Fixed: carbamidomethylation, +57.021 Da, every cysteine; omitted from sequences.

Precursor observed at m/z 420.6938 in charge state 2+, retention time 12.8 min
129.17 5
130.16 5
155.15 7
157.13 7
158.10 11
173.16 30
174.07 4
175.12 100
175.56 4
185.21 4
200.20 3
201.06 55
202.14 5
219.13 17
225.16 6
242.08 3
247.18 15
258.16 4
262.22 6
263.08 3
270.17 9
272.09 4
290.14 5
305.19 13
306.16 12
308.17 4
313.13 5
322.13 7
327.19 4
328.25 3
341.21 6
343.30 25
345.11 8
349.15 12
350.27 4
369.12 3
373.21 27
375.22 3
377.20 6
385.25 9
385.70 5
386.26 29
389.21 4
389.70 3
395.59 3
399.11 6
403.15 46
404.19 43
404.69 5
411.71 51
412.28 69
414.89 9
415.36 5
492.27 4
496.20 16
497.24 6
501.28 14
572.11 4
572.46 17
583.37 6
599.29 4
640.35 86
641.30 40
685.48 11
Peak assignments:
- y1, 175.12
- y2, 262.22
- y3, 349.15
- y4, 496.20
- y6, 640.35
- y7 2+, 385.25
- b2, 201.06
- b3, 258.16
- b4, 345.11
- b5, 492.27
- y1-H2O, 157.13
- y1-NH3, 158.10
- b4-H2O, 327.19
- a2, 173.16
- prec-H2O 2+, 411.71
- y3 isotope, 350.27
- y4 isotope, 497.24
- y6 isotope, 641.30
ID: AEGSFSSR
ID confidence: firm
Monoisotopic mass: 839.3773 Da
Matched intensity: 48%
Bonds covered: 7 of 7
Order not shown by the fragments: none

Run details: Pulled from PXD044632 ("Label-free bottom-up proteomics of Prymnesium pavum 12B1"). The sample comes from Prymnesium parvum. Experimental condition: strain: 12B1; material: lyophilized cell pellet; extract: tryptic peptides (urea/SDS lysate). Digestion: trypsin. The instrument in this experiment was Orbitrap Fusion; ions were fragmented by CID. The fragment scans are low resolution (about ±0.5 m/z).